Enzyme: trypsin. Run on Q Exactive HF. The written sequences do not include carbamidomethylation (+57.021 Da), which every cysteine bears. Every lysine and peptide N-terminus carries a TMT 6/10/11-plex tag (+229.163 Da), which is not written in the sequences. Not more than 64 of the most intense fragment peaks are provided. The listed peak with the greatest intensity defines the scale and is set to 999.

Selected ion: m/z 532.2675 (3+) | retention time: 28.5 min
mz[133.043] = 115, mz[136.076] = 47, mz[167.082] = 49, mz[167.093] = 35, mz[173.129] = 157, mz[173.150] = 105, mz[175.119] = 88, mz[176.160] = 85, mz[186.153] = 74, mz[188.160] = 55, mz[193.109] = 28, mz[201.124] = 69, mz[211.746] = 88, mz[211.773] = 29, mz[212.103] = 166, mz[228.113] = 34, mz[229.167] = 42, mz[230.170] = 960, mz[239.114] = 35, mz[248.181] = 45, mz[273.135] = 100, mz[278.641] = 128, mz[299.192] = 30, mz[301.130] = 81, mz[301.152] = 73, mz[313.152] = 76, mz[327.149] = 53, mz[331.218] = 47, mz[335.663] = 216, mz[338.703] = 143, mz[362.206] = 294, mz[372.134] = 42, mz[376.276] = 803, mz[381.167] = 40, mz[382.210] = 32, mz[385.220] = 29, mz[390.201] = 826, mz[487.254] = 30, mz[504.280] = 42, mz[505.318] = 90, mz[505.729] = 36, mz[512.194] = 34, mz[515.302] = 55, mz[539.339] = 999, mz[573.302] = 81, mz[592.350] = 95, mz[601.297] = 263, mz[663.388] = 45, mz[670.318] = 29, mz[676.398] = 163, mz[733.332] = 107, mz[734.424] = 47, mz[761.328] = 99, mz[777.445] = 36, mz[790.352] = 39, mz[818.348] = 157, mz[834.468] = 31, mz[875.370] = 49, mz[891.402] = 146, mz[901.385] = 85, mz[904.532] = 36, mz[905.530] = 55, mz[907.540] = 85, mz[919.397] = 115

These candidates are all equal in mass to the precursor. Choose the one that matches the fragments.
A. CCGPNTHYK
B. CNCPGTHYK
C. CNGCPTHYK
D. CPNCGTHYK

Choose D, CPNCGTHYK. Tally of matched b and y ions: 8 for A, 10 for B, 8 for C and 12 for D.

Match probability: 99%
Identified fragments: Imm-C(cam) at 133.043, Imm-Y at 136.076, internal PN at 212.103, whole tag at 230.170, internal TH at 239.114, internal HY-CO at 273.135, internal HY at 301.130, y3 2+ at 338.703, a1 at 362.206, internal PNC at 372.134, y1 at 376.276, b1 at 390.201, b2 at 487.254, y2 at 539.339, a3 at 573.302, b3 at 601.297, y3 at 676.398, a4 at 733.332, b4 at 761.328, y4 at 777.445, a5 at 790.352, b5 at 818.348, y5 at 834.468, a6 at 891.402, b6-H2O at 901.385, b6 at 919.397